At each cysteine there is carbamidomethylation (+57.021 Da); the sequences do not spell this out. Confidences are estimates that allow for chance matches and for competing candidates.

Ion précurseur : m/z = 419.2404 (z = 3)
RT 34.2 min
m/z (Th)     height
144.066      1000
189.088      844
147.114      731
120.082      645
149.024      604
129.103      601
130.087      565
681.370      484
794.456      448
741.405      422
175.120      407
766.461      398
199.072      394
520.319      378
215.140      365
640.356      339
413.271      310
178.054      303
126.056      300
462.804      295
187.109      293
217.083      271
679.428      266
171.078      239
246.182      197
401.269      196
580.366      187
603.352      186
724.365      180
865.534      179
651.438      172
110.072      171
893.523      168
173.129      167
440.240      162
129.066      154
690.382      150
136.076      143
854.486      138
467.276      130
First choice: DTDVVRPNIVK
Est. probability: 99%
Close rivals: nothing close
Theoretical neutral mass: 1254.6932 Da | Mass error: +4.9 ppm | Source protein: Small ribosomal subunit protein bS6m (Mrps6, F1M6D0) | Species: Rattus norvegicus | Precursor neutral mass: 1254.699 Da | Order taken from the database: D1-T2, V5-I9
Assignments: 147.114 (y1), 246.182 (y2), 413.271 (y7++), 462.804 (y8++), 520.319 (y9++), 217.083 (b2), 129.103 (y1-H2O), 130.087 (y1-NH3), 199.072 (b2-H2O), 189.088 (a2), 467.276 (VRPN internal)
Likely interfering peptide: IESALTSLHQR (3+), giving 175.120 (y1), 440.240 (y3), 640.356 (y5), 741.405 (y6), 854.486 (y7)

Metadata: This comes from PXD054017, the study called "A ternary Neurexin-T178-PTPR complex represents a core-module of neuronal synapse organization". The study's record names Mus musculus and Rattus norvegicus. The peptides result from digestion with trypsin. The spectra were recorded with HCD fragmentation.